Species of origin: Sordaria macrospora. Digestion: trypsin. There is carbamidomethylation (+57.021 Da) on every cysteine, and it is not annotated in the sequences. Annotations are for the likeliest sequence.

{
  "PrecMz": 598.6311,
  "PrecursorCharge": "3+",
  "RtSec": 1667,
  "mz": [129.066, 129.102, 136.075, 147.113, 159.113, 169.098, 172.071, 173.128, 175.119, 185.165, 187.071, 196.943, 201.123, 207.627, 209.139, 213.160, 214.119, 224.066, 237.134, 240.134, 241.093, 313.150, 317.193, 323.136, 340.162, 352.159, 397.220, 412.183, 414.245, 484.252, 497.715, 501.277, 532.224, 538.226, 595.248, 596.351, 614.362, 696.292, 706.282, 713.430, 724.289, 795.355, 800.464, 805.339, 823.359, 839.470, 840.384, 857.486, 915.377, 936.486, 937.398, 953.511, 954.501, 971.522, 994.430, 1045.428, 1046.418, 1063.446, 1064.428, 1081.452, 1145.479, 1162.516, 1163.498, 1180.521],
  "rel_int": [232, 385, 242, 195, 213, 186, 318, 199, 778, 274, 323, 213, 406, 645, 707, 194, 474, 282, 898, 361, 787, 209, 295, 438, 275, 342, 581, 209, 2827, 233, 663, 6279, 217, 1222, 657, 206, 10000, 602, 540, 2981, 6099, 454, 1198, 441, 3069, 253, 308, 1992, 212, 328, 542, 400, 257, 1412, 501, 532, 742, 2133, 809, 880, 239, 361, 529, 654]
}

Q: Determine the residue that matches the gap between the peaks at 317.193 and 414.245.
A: The step is 97.052; proline (P) has residue mass 97.053 and matches it.

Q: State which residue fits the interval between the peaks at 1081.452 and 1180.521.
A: The spacing comes out at 99.069. That corresponds to valine (V), residue mass 99.068.

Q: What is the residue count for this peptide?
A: The peptide has 18 residues.

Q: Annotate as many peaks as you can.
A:
mz,ion
175.12,y1 +R
317.19,y3 +AA
414.25,y4 +P
207.63,y4²⁺
501.28,y5 +S
614.36,y6 +I
713.43,y7 +V
800.46,y8 +S
857.49,y9 +G
971.52,y10 +N
237.13,b2 +HV
352.16,b3 +D
538.23,b5 +GE
595.25,b6 +G
724.29,b7 +E
823.36,b8 +V
412.18,b8²⁺
937.40,b9 +N
994.43,b10 +G
497.72,b10²⁺
1081.45,b11 +S
1180.52,b12 +V
397.22,y4-NH3
484.25,y5-NH3
596.35,y6-H2O
839.47,y9-H2O
953.51,y10-H2O
954.50,y10-NH3
706.28,b7-H2O
805.34,b8-H2O
1063.45,b11-H2O
1064.43,b11-NH3
532.22,b11-H2O²⁺
1162.52,b12-H2O
1163.50,b12-NH3
209.14,a2
696.29,a7
169.10,internal PA
172.07,internal NG
173.13,internal IS-CO
185.17,internal VI-CO
187.07,internal GE
201.12,internal IS
213.16,internal VI
214.12,internal VN
240.13,internal PAA

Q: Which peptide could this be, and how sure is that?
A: HVDGEGEVNGSVISPAAR (confidence 99%)

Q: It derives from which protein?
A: Uncharacterized protein (SMACR_02374, A0A8S8ZKP4), residues 220 to 237.

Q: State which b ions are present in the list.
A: b2, b3, b5, b6, b7, b8, b9, b10, b11 and b12.

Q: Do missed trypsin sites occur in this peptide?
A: None present.